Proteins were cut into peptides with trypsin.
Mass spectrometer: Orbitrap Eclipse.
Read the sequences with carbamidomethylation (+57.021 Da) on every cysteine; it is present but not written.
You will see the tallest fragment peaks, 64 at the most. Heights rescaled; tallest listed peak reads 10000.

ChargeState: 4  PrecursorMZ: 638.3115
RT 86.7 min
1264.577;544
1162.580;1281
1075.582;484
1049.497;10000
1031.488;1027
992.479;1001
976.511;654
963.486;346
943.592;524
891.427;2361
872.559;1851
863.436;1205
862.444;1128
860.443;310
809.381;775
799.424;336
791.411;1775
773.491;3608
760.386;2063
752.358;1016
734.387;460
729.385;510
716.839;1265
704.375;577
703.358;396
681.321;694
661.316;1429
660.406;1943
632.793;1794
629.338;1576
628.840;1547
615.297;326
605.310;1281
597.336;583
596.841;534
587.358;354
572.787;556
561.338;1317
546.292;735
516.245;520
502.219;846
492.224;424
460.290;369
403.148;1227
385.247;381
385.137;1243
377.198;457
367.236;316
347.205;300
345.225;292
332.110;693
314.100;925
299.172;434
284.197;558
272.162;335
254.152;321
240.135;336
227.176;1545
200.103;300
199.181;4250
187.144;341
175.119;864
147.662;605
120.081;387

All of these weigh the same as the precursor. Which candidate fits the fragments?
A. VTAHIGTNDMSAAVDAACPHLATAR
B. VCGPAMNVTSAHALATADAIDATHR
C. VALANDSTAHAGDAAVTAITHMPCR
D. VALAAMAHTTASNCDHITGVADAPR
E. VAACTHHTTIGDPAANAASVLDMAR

Which one? E, VAACTHHTTIGDPAANAASVLDMAR. Counting the matched b and y ions gives 3 for A, 1 for B, 2 for C, 2 for D and 13 for E.

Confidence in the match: secure, 99%
Fragment annotation: 175.119 -> y1+; 377.198 -> y3+; 492.224 -> y4+; 605.310 -> y5+; 632.793 -> b12++; 681.321 -> b13++; 704.375 -> y6+; 716.839 -> b14++; 752.358 -> b15++; 791.411 -> y7+; 809.381 -> b16++; 862.444 -> y8+; 1264.577 -> b12+
Apparently also in the isolation window: DDTAVLVTLTAR [z=2] - 332.110 -> b3+; 347.205 -> y3+; 403.148 -> b4+; 460.290 -> y4+; 502.219 -> b5+; 561.338 -> y5+; 615.297 -> b6+; 660.406 -> y6+; 773.491 -> y7+; 872.559 -> y8+; 943.592 -> y9+